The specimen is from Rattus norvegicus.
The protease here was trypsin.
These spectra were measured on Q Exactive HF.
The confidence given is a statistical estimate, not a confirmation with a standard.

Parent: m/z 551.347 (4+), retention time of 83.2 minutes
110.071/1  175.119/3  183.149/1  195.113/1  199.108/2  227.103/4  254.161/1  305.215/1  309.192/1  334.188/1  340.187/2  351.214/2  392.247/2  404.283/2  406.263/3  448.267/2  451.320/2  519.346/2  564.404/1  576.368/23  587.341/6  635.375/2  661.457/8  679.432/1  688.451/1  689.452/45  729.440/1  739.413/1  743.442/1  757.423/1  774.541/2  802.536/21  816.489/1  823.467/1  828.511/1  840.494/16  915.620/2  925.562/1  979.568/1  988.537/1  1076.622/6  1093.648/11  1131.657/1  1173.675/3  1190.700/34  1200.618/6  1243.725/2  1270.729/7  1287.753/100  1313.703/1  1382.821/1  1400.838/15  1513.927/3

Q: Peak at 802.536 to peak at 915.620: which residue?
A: The distance between the peaks is 113.084, which fits the residue mass of leucine or isoleucine (L/I), 113.084.

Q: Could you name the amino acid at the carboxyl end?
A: R = arginine.

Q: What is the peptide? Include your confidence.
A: (+304.21)-TLGLILPPPRPPLAVTSR
Est. probability: 99%

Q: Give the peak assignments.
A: 175.119 [y(1)], 195.113 [internal PP], 254.161 [internal PR], 305.215 [whole tag], 351.214 [internal PPR], 406.263 [b(1)], 448.267 [internal PPPR], 519.346 [b(2)], 576.368 [b(3)], 587.341 [y(11)-NH3++], 635.375 [y(12)-H2O++], 661.457 [a(4)], 689.452 [b(4)], 743.442 [y(7)], 774.541 [a(5)], 802.536 [b(5)], 823.467 [y(8)-NH3], 840.494 [y(8)], 915.620 [b(6)], 979.568 [y(9)-NH3], 1076.622 [y(10)-NH3], 1093.648 [y(10)], 1173.675 [y(11)-NH3], 1190.700 [y(11)], 1270.729 [y(12)-NH3], 1287.753 [y(12)], 1382.821 [y(13)-H2O], 1400.838 [y(13)], 1513.927 [y(14)]